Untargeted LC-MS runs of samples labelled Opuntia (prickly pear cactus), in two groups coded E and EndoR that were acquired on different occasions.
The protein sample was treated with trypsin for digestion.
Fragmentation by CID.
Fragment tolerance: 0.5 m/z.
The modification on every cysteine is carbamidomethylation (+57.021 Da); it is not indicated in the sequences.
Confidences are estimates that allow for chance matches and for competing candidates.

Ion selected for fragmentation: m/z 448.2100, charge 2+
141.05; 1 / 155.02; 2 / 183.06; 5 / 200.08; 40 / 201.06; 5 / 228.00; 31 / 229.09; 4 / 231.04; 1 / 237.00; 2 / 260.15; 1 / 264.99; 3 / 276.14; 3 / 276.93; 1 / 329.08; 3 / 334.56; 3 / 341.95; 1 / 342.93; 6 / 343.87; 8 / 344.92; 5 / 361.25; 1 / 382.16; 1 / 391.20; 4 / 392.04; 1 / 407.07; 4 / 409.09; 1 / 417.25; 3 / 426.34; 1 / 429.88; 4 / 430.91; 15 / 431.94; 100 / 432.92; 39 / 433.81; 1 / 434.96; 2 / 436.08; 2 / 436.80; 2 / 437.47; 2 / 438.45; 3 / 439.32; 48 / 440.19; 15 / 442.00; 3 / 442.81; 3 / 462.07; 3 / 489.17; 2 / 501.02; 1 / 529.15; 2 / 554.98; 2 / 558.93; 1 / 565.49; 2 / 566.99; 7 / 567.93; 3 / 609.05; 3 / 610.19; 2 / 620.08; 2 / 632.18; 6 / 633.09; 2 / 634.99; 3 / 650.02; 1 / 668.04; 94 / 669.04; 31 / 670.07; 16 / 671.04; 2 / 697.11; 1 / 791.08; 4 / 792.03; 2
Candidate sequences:
- NITCMTR - probable
Mods: only the fixed ones | Chemical formula: C34H62N12O12S2 | Calculated monoisotopic mass: 894.4052 Da | Explained intensity: 47%
Annotated peaks:
141.05; 1 ? / 155.02; 2 ? / 183.06; 5 ? / 200.08; 40 a2 / 201.06; 5 ? / 228.00; 31 b2 / 229.09; 4 ? / 231.04; 1 ? / 237.00; 2 ? / 260.15; 1 ? / 264.99; 3 ? / 276.14; 3 y2 / 276.93; 1 ? / 329.08; 3 b3 / 334.56; 3 y5++ / 341.95; 1 ? / 342.93; 6 ? / 343.87; 8 ? / 344.92; 5 ? / 361.25; 1 ? / 382.16; 1 ? / 391.20; 4 y6++ / 392.04; 1 ? / 407.07; 4 y3 / 409.09; 1 ? / 417.25; 3 ? / 426.34; 1 ? / 429.88; 4 ? / 430.91; 15 ? / 431.94; 100 ? / 432.92; 39 ? / 433.81; 1 ? / 434.96; 2 ? / 436.08; 2 ? / 436.80; 2 ? / 437.47; 2 ? / 438.45; 3 ? / 439.32; 48 precursor-H2O++ / 440.19; 15 ? / 442.00; 3 ? / 442.81; 3 ? / 462.07; 3 ? / 489.17; 2 ? / 501.02; 1 ? / 529.15; 2 ? / 554.98; 2 ? / 558.93; 1 ? / 565.49; 2 ? / 566.99; 7 y4 / 567.93; 3 y4 isotope / 609.05; 3 ? / 610.19; 2 ? / 620.08; 2 ? / 632.18; 6 ? / 633.09; 2 ? / 634.99; 3 ? / 650.02; 1 ? / 668.04; 94 y5 / 669.04; 31 y5 isotope / 670.07; 16 ? / 671.04; 2 ? / 697.11; 1 ? / 791.08; 4 ? / 792.03; 2 ?